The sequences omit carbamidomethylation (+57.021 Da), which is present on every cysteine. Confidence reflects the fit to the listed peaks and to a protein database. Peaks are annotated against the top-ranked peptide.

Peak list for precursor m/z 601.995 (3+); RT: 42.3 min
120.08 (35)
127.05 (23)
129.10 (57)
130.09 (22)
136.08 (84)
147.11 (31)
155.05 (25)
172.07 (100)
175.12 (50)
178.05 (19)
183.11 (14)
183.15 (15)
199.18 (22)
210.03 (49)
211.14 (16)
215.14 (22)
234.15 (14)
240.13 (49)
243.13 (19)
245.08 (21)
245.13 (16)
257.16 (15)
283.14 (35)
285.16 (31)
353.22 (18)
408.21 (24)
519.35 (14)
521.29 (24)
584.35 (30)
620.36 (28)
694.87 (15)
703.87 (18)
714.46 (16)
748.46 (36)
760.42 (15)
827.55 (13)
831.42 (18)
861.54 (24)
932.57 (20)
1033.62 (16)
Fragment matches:
147.11 → y1
234.15 → y2
408.21 → y4
521.29 → y5
620.36 → y6
748.46 → y7
861.54 → y8
932.57 → y9
1033.62 → y10
703.87 → y13 2+
760.42 → y14 2+
172.07 → b2
285.16 → b3
129.10 → y1-H2O
130.09 → y1-NH3
694.87 → y13-H2O 2+
155.05 → b2-NH3
257.16 → a3
215.14 → int(LE-CO)
243.13 → int(LE)
245.08 → int(ED)
Plausible peptides:
1. GNILEDETAIKVLSSSK, near certain, 99%
Modifications: none; Theoretical neutral mass: 1802.9626 Da; Explained intensity: 52%; Bonds covered: 12 of 16; Protein's organism: Homo sapiens; Measured neutral mass: 1802.963 Da

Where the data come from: Source organism: Homo sapiens. Recorded for this sample: material: ejaculated spermatozoa. Proteins were proteolysed with trypsin. The fragmentation method was HCD.